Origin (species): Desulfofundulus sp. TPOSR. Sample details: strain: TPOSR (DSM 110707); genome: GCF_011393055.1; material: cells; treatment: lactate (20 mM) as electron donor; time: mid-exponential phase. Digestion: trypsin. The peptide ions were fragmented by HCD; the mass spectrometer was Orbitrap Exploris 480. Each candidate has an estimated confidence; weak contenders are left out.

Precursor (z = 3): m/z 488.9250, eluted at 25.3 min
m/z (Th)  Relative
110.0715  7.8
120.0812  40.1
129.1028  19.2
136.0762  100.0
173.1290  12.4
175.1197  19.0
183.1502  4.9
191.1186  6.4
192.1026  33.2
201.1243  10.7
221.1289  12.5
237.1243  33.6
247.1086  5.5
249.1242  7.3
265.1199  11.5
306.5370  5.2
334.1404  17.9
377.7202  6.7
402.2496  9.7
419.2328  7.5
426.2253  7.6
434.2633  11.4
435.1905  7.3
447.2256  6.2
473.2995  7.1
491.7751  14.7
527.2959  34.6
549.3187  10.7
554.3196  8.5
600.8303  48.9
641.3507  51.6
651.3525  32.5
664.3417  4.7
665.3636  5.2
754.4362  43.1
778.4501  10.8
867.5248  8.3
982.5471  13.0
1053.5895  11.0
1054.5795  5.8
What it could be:
#1 YTFADIISKNHR (99%)
Elemental formula: C66H101N19O19; Precursor error: +0.7 ppm; Share of listed intensity explained: 82%; Backbone bonds with an ion: 10 of 11
Fragment matches:
mz,ion
110.0715,Imm-H
120.0812,Imm-F
136.0762,Imm-Y
173.1290,internal IS-CO
175.1197,y1
201.1243,internal IS
221.1289,internal TF-CO
237.1243,a2
247.1086,b2-H2O
249.1242,internal TF
265.1199,b2
334.1404,internal FAD
377.7202,y6++
426.2253,y3
434.2633,y7++
435.1905,internal TFAD
447.2256,internal FADI
491.7751,y8++
527.2959,y9++
554.3196,y4
600.8303,y10++
641.3507,y5
651.3525,y11++
754.4362,y6
867.5248,y7
982.5471,y8
1053.5895,y9